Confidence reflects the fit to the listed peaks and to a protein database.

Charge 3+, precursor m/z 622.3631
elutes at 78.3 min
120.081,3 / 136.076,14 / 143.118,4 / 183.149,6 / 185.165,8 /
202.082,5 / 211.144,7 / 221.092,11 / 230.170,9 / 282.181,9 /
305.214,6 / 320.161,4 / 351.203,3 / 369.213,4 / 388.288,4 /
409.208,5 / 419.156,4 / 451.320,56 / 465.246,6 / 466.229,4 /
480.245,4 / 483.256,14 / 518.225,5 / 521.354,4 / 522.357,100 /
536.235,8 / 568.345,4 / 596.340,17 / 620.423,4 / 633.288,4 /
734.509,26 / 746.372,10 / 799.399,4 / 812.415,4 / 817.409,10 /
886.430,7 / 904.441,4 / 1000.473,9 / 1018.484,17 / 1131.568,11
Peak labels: 451.320 y1+; 522.357 y2+; 734.509 y4+; 221.092 b2+; 320.161 b3+; 536.235 b5+; 633.288 b6+; 746.372 b7+; 817.409 b8+; 904.441 b9+; 1018.484 b10+; 1131.568 b11+; 518.225 b5-H2O+; 799.399 b8-H2O+; 886.430 b9-H2O+; 1000.473 b10-H2O+; 183.149 internal PL-CO; 202.082 internal SN; 211.144 internal PL; 282.181 internal PLA; 369.213 internal PLAS; 483.256 internal PLASN; 596.340 internal PLASNI; 136.076 immonium Y; 305.214 tag ion
Best match: YGVSEPLASNIIVAK(+304.21) (secure)
PTMs: a TMTpro tag on K15; Elemental formula: C79[13C]7H142N18[15N]2O25; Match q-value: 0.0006; Taxon: Mus musculus; Neutral mass: 1864.067 Da; Residues whose order the peaks leave open: Y1-G2, S4-E5, I12-V13

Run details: Organisms in this study: Acyrthosiphon pisum and Mus musculus. Sample details: material: tissue membrane protein fraction (pooled TMT mix of six tissues); tmt channels: kidney, heart, brain, liver, brown adipose tissue, white adipose tissue (2 replicates each), tissue mixture; extract: SDC-ACE enriched de-palmitoylated peptides; method: TMTpro labelling, high pH RP fractionation, Orbitrap Exploris 480, HCD; fraction: high pH fraction 04. Digestion of the proteins employed trypsin. Fragmentation by HCD.